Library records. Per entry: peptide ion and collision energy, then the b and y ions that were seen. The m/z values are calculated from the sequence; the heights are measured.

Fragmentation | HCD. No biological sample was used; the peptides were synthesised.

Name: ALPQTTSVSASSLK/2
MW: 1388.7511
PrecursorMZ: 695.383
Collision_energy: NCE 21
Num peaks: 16
147.113 2 y1
185.128 16 b2
282.181 2 b3
347.229 3 y3
505.298 3 y5
511.287 3 b5
592.330 13 y6
603.322 999 y12²⁺
612.335 4 b6
659.864 4 y13²⁺
691.398 5 y7
778.430 12 y8
879.478 15 y9
980.526 30 y10
1108.584 4 y11
1205.637 42 y12

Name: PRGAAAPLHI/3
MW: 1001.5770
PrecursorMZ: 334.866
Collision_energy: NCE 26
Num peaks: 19
127.584 9 b2²⁺
132.102 28 y1
156.095 18 b3²⁺
191.614 73 b4²⁺
227.132 129 b5²⁺
240.152 334 y4²⁺
254.161 33 b2
262.651 27 b6²⁺
269.161 565 y2
275.671 14 y5²⁺
311.177 61 b7²⁺
311.183 61 b3
382.220 203 b4
453.257 999 b5
479.298 435 y4
524.294 241 b6
550.335 61 y5
621.372 11 y6
734.431 22 b8

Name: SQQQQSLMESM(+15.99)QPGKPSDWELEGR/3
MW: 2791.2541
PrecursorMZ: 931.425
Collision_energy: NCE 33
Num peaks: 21
175.119 84 y1
216.098 468 b2
232.140 127 y2
344.156 207 b3
361.183 135 y3
472.215 157 b4
474.267 126 y4
600.274 59 b5
603.310 58 y5
685.839 223 y12²⁺
789.389 310 y6
866.902 103 y15²⁺
931.430 916 b8
996.943 105 y17²⁺
1053.485 68 y18²⁺
1088.501 999 y9
1097.001 131 y19²⁺
1161.031 87 y20²⁺
1216.596 97 y10
1273.617 66 y11
1370.670 440 y12

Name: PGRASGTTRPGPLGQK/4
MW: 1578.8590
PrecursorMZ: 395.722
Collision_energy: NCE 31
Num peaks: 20
147.113 159 y1
155.081 21 b2
311.183 23 b3
332.193 81 y3
346.853 112 b11³⁺
379.204 41 b12³⁺
382.220 24 b4
416.898 36 b13³⁺
435.906 41 b14³⁺
442.738 97 b9²⁺
445.277 29 y4
477.280 51 y9²⁺
494.943 591 y15³⁺
519.776 999 b11²⁺
526.273 36 b6
556.315 52 y11²⁺
568.302 37 b12²⁺
624.844 161 b13²⁺
653.355 386 b14²⁺
696.404 49 y7

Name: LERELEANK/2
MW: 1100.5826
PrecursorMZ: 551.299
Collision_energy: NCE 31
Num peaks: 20
147.113 499 y1
243.134 72 b2
261.156 405 y2
332.193 362 y3
385.706 67 b6²⁺
399.235 80 b3
421.224 41 b7²⁺
430.235 145 y7²⁺
461.235 67 y4
478.246 19 b8²⁺
494.757 33 y8²⁺
528.278 130 b4
574.320 46 y5
641.362 224 b5
703.362 41 y6
770.404 999 b6
841.441 838 b7
859.463 75 y7
955.484 727 b8
988.506 18 y8

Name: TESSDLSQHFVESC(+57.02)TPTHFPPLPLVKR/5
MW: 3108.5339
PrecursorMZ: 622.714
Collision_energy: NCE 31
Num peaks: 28
175.119 146 y1
231.098 549 b2
303.214 34 y2
306.713 497 y5²⁺
318.130 48 b3
402.282 155 y3
411.782 13 y7²⁺
460.308 202 y8²⁺
467.950 10 y12³⁺
515.366 188 y4
612.419 999 y5
680.804 13 b12²⁺
701.422 113 y12²⁺
730.985 40 b19³⁺
751.946 52 y13²⁺
754.733 71 y19³⁺
822.556 102 y7
826.430 120 y21³⁺
831.961 17 y14²⁺
864.125 53 y22³⁺
875.477 124 y15²⁺
902.467 133 y23³⁺
919.609 427 y8
931.478 72 y24³⁺
939.998 107 y16²⁺
989.533 69 y17²⁺
1063.067 51 y18²⁺
1066.677 67 y9

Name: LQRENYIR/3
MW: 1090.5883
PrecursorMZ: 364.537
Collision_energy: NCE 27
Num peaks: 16
175.119 135 y1
199.629 3 b3²⁺
226.137 6 y3²⁺
242.150 9 b2
264.150 3 b4²⁺
288.203 99 y2
321.172 3 b5²⁺
398.251 2 b3
425.730 234 y6²⁺
451.266 85 y3
489.759 999 y7²⁺
527.294 15 b4
565.309 36 y4
641.337 32 b5
694.352 40 y5
804.400 29 b6